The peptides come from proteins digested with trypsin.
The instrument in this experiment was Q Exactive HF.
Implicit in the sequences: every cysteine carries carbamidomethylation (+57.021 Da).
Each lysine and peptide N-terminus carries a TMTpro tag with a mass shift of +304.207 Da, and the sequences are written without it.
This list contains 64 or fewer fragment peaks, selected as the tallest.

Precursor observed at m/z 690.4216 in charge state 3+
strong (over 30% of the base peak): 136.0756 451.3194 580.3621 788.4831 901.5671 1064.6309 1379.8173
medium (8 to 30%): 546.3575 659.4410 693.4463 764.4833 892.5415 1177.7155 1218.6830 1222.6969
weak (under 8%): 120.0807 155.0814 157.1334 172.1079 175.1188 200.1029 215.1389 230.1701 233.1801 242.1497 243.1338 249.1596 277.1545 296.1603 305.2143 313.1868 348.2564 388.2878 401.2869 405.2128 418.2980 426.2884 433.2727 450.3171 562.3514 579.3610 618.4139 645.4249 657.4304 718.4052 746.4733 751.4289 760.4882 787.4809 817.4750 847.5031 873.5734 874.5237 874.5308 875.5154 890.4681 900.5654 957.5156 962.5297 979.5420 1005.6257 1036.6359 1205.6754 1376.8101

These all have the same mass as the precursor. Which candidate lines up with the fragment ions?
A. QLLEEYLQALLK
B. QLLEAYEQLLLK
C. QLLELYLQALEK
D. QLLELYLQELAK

C.

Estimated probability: 99%
Labelled peaks:
788.4831  b(4)
901.5671  b(5)
136.0756  immonium Y
1064.6309  b(6)
580.3621  y(2)
451.3194  y(1)
693.4463  y(3)
659.4410  b(3)
764.4833  y(4)
546.3575  b(2)
1177.7155  b(7)
892.5415  y(5)
433.2727  b(1)
1376.8101  b(9)
242.1497  LQ internal
562.3514  y(2)-H2O
875.5154  y(5)-NH3
249.1596  LY-CO internal
305.2143  tag ion
277.1545  LY internal
1036.6359  a(6)
313.1868  LQA internal
243.1338  LE internal
200.1029  QA internal
873.5734  a(5)
1005.6257  y(6)
760.4882  a(4)
874.5308  y(5)-H2O
172.1079  QA-CO internal
405.2128  YLQ internal
746.4733  y(4)-H2O
215.1389  LE-CO internal